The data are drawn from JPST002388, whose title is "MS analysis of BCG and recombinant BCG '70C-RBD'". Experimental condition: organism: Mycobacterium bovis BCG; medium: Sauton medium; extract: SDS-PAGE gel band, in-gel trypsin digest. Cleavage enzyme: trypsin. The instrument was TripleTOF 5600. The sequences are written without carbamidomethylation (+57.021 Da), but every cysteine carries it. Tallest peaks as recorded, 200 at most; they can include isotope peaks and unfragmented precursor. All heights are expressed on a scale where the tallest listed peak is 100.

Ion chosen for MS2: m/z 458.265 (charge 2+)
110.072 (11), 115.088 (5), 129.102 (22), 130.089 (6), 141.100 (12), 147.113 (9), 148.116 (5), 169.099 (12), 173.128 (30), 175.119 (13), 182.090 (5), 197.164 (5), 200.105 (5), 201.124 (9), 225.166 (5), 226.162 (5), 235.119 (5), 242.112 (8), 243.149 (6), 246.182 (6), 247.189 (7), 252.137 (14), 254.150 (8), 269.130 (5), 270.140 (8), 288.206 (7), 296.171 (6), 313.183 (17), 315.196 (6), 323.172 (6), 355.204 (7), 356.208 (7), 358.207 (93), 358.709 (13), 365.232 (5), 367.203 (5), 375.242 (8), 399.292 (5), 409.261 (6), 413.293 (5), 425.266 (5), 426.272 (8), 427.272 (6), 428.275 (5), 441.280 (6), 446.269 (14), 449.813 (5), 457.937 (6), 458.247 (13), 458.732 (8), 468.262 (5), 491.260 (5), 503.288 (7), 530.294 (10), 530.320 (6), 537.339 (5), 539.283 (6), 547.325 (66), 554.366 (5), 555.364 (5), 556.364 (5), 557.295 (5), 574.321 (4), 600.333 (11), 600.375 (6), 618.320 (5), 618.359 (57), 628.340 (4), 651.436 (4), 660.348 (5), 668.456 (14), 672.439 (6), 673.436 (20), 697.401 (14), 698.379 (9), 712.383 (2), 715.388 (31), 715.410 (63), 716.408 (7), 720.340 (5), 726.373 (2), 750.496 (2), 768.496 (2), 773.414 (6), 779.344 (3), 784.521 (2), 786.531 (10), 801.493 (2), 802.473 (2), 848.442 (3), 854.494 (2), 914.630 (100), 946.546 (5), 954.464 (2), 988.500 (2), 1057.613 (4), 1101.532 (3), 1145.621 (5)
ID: SIPATASIR 0.99
Modified residues: none
Chemical formula: C39H70N12O13
Intensity explained: 42%
Backbone bonds with an ion: 7 of 8
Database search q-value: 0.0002
Neutral mass: 914.515 Da
Residues whose order the peaks leave open: S1-I2
Peak identities: y(1)+ 175.12, y(2)+ 288.21, y(3)+ 375.24, y(4)+ 446.27, y(5)+ 547.33, y(6)+ 618.36, y(7)+ 715.41, y(7)++ 358.21, b(2)+ 201.12, b(7)+ 628.34, y(5)-NH3+ 530.29, y(7)-H2O+ 697.40, y(7)-NH3+ 698.38, a(2)+ 173.13, a(7)+ 600.33, internal PA 169.10, y(7)++ iso1 358.71, y(7)+ iso1 716.41